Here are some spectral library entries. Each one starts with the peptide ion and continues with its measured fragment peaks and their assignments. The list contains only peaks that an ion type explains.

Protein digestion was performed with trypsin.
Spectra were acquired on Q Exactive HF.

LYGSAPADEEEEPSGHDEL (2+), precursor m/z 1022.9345
136.076 85 imm Y
141.102 14 internal AP-CO
169.097 19 internal AP
198.087 19 internal GSA-H2O
216.099 11 internal GSA
221.092 10 internal YG
240.135 7 internal APA
245.077 8 internal DE
249.160 68 a2
253.092 6 internal HD
259.091 7 internal EE
277.155 34 b2
284.124 31 internal PAD
290.114 26 internal YGS-H2O
308.123 18 internal YGS
310.113 6 internal GHD
334.177 17 b3
403.198 13 b4-H2O
413.166 18 internal PADE
474.234 6 b5-H2O
494.199 21 internal PSGHD
513.228 20 y4
542.211 11 internal PADEE
570.248 11 y5
623.240 21 internal PSGHDE
657.281 7 y6
671.252 8 internal PADEEE
736.327 13 y7-H2O
754.335 100 y7
865.365 14 y8-H2O
883.375 9 y8
1012.426 6 y9
1385.538 7 y12
1535.608 6 y14-H2O
1553.618 22 y14
Certainty: 0.99

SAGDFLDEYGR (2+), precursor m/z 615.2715
120.081 100 imm F
131.082 71 a2
136.076 80 imm Y
159.076 46 b2
175.119 47 y1
216.099 23 b3
244.094 13 internal AGD
331.128 20 b4
395.203 23 y3
524.243 51 y4
639.274 52 y5
752.354 39 y6
899.423 48 y7
1071.461 24 y9
1072.474 24 y9 isotope
Certainty: 0.90

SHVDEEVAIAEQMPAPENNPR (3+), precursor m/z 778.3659
141.102 11 internal PA-CO
169.097 8 internal PA
173.092 7 internal AE-CO
175.119 17 y1
185.129 6 internal AI
187.108 14 internal VD-CO
199.107 13 internal PE-CO
201.087 18 internal AE
212.104 4 internal NP
215.102 23 internal VD
225.098 12 b2
227.102 30 internal PE
240.097 9 internal EQ-H2O
255.144 6 y2-NH3
258.107 12 internal EQ
272.172 11 y2
324.167 8 b3
329.145 8 internal AEQ
363.680 10 y6^2+
434.198 4 b8^2+
439.190 5 b4
455.189 5 internal PENN
500.256 9 y4
568.234 4 b5
697.277 20 b6
709.316 6 y6-NH3
726.351 34 y6
796.344 29 b7
867.383 50 b8
874.429 12 y16-H2O^2+
894.443 100 y8
980.474 13 b9
1025.483 9 y9
1051.502 9 b10
Certainty: 0.99

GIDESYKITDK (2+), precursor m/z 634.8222
129.102 100 y1-H2O
130.086 12 y1-NH3
136.076 53 imm Y
143.118 79 a2
147.113 14 y1
171.113 17 b2
262.140 9 y2
286.139 11 b3
314.098 6 internal DES-H2O
332.109 8 internal DES
363.186 14 y3
476.271 9 y4
492.279 7 internal SYKI
1098.529 7 y9
Certainty: 0.99